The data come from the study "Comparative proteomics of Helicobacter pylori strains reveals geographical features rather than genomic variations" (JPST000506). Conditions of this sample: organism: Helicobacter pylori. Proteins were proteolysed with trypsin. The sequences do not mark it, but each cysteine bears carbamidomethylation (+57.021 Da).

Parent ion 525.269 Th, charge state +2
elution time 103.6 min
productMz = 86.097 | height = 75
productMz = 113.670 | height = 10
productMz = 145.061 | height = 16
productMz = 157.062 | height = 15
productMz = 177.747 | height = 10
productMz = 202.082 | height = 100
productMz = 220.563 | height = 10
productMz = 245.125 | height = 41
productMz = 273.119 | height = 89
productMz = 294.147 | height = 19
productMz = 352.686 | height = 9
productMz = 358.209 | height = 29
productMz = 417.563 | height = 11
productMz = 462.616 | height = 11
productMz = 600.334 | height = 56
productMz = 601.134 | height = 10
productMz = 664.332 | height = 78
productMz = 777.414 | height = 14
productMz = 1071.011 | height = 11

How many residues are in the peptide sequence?
Number of residues: 10.

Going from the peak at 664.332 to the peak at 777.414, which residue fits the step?
Observed difference: 113.082. Matching residue: leucine or isoleucine (L/I). Residue mass: 113.084.

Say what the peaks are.
294.147 y(2) +M(ox)K; 664.332 y(5) +LEQ; 777.414 y(6) +I; 145.061 b(2) +SG; 202.082 b(3) +G; 273.119 b(4) +A; 358.209 y(3)-CH4SO; 600.334 y(5)-CH4SO; 245.125 a(4); 86.097 L/I immonium

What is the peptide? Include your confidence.
SGGAILEQM(ox)K
Certainty: 99%

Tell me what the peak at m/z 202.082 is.
m/z 202.082: b(3), the first 3 residues (SGG), charge 1+.

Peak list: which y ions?
y2, y5 and y6.

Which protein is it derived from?
Valine--tRNA ligase (valS, P56000, Helicobacter pylori), residues 129 to 138.

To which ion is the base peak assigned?
Peak at m/z 202.082, assigned b(3): the first 3 residues (SGG), charge 1+.